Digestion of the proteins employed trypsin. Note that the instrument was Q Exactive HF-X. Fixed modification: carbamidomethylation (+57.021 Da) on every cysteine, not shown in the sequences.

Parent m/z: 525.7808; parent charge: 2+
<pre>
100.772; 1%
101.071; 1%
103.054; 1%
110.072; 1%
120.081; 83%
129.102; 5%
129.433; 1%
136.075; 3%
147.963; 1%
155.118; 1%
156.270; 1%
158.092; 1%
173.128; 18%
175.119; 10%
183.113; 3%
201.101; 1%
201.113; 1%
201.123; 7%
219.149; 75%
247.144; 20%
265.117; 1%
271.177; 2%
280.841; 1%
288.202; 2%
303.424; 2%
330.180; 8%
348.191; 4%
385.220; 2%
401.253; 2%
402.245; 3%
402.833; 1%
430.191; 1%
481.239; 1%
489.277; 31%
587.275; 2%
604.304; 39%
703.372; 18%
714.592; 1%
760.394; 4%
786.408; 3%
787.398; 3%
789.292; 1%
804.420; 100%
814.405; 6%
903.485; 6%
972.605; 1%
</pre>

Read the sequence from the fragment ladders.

The neutral mass calculated from the precursor m/z 525.7808 and charge 2+ is 1049.547 Da.

y series read C-terminus first; origin at water plus a proton (19.018):
y1 175.119: +156.101 = R
y2 288.202: +113.083 = L/I
y3 402.245: +114.043 = N
y4 489.277: +87.032 = S
y5 604.304: +115.027 = D
y6 703.372: +99.068 = V
y7 804.420: +101.048 = T
y8 903.485: +99.065 = V
What remains between the final y ion and the whole peptide (MH+)? 147.07 = F

Start at 1.007 (a proton) and follow the b series from the N-terminus:
b2 247.144: +246.137 = maybe F + V; order not shown
b3 348.191: +101.047 = T

Sequence matched: FVTVDSNLR (theoretical mass 1049.551 Da). Telling L from I takes more than these masses.

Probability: 99%
Marked peaks: 804.420 -> y7, 120.081 -> imm. F, 219.149 -> a2, 604.304 -> y5, 489.277 -> y4, 247.144 -> b2, 173.128 -> int VT-CO, 703.372 -> y6, 175.119 -> y1, 330.180 -> b3-H2O, 201.123 -> int VT, 903.485 -> y8, 348.191 -> b3, 786.408 -> y7-H2O, 787.398 -> y7-NH3, 402.245 -> y3, 183.113 -> int VT-H2O, 385.220 -> y3-NH3, 587.275 -> y5-NH3, 288.202 -> y2, 271.177 -> y2-NH3, 430.191 -> int DSNL, 158.092 -> y1-NH3